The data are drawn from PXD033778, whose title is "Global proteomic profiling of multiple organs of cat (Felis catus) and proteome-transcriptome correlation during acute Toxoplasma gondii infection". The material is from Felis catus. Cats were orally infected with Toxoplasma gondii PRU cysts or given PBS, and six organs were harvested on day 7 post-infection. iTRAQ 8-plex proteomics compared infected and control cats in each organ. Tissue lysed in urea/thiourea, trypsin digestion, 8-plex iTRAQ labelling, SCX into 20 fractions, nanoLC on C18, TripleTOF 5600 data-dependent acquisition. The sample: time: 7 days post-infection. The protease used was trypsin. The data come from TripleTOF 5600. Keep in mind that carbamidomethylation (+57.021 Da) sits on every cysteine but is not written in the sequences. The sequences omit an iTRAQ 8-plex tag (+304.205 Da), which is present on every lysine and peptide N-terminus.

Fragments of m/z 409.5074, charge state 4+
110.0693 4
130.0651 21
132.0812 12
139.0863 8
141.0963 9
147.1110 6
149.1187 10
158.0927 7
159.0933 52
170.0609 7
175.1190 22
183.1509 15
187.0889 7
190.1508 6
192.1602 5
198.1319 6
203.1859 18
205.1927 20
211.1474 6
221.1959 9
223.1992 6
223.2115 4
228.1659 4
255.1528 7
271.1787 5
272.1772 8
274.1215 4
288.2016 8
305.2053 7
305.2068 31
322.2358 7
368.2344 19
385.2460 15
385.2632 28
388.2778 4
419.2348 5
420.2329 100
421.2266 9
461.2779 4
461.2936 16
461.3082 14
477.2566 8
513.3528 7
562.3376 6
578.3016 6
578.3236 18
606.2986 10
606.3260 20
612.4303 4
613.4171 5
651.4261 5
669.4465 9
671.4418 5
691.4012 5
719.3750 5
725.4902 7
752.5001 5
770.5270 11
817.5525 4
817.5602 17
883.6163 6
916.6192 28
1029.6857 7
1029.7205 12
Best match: DWLVKPIR 0.99
Mods: only the fixed ones; Chemical formula: C63[13C]14H127N19[15N]2O17; Calculated mass: 1634.0129 Da; Error: -7.6 ppm; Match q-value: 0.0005; From protein: Titin (TTN, A0ABI8A553); Position in protein: 13449-13456; Order not shown by the fragments: none
Peak identities: 158.0927 y1-NH3, 159.0933 immonium W, 175.1190 y1, 271.1787 y2-NH3, 288.2016 y2, 368.2344 y3-NH3, 385.2632 y3, 420.2329 b1, 578.3236 a2, 606.3260 b2, 691.4012 a3, 817.5525 y4, 916.6192 y5, 1029.7205 y6